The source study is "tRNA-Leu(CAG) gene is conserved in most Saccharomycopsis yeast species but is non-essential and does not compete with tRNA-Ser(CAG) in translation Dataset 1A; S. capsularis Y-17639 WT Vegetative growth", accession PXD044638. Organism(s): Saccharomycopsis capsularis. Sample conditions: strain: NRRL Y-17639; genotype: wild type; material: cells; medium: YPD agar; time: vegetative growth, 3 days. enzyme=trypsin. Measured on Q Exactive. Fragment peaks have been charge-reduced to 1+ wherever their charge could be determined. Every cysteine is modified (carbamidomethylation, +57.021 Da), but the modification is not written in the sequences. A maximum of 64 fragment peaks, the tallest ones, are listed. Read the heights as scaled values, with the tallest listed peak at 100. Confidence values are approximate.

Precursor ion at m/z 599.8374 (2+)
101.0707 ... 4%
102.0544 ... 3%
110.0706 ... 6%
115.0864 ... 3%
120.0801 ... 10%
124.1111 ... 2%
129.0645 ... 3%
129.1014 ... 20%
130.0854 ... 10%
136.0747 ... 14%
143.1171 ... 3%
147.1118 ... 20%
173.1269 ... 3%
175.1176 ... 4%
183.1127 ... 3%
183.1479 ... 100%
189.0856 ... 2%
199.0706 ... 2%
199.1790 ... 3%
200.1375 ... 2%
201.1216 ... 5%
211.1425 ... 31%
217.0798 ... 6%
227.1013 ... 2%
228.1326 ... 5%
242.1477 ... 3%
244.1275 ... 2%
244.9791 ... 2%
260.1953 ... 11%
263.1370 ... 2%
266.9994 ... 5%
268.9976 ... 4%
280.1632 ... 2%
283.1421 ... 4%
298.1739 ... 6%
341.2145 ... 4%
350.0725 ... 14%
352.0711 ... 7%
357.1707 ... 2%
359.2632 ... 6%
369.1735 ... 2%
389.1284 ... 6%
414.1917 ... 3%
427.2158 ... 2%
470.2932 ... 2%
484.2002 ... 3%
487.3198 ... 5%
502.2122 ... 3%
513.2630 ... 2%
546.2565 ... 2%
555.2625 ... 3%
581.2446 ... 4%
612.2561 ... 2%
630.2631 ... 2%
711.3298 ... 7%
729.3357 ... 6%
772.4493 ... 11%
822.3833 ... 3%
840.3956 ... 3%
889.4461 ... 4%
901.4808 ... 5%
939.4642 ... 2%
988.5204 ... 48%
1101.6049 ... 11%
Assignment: PLSEGDIQVLK
Assignment confidence: 99%
Close rivals: -
PTMs: none; Molecular formula: C53H91N13O18; Theoretical neutral mass: 1197.6605 Da; Explained intensity: 71%; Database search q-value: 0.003
Fragment matches:
101.0707 ... 4% imm Q
102.0544 ... 3% imm E
110.0706 ... 6% unknown
115.0864 ... 3% unknown
120.0801 ... 10% unknown
124.1111 ... 2% unknown
129.0645 ... 3% unknown
129.1014 ... 20% y1-18
130.0854 ... 10% y1-17
136.0747 ... 14% unknown
143.1171 ... 3% unknown
147.1118 ... 20% y1
173.1269 ... 3% internal LS-28
175.1176 ... 4% unknown
183.1127 ... 3% internal LS-18
183.1479 ... 100% a2
189.0856 ... 2% internal SE-28
199.0706 ... 2% internal SE-18
199.1790 ... 3% unknown
200.1375 ... 2% internal QV-28
201.1216 ... 5% internal LS
211.1425 ... 31% b2
217.0798 ... 6% internal SE
227.1013 ... 2% unknown
228.1326 ... 5% internal QV
242.1477 ... 3% internal IQ
244.1275 ... 2% unknown
244.9791 ... 2% unknown
260.1953 ... 11% y2
263.1370 ... 2% unknown
266.9994 ... 5% unknown
268.9976 ... 4% unknown
280.1632 ... 2% b3-18
283.1421 ... 4% unknown
298.1739 ... 6% b3
341.2145 ... 4% internal IQV
350.0725 ... 14% unknown
352.0711 ... 7% unknown
357.1707 ... 2% unknown
359.2632 ... 6% y3
369.1735 ... 2% unknown
389.1284 ... 6% internal SEGD
414.1917 ... 3% internal GDIQ
427.2158 ... 2% b4
470.2932 ... 2% y4-17
484.2002 ... 3% unknown
487.3198 ... 5% y4
502.2122 ... 3% unknown
513.2630 ... 2% unknown
546.2565 ... 2% unknown
555.2625 ... 3% unknown
581.2446 ... 4% unknown
612.2561 ... 2% unknown
630.2631 ... 2% unknown
711.3298 ... 7% unknown
729.3357 ... 6% unknown
772.4493 ... 11% y7
822.3833 ... 3% unknown
840.3956 ... 3% b8
889.4461 ... 4% unknown
901.4808 ... 5% unknown
939.4642 ... 2% b9
988.5204 ... 48% y9
1101.6049 ... 11% y10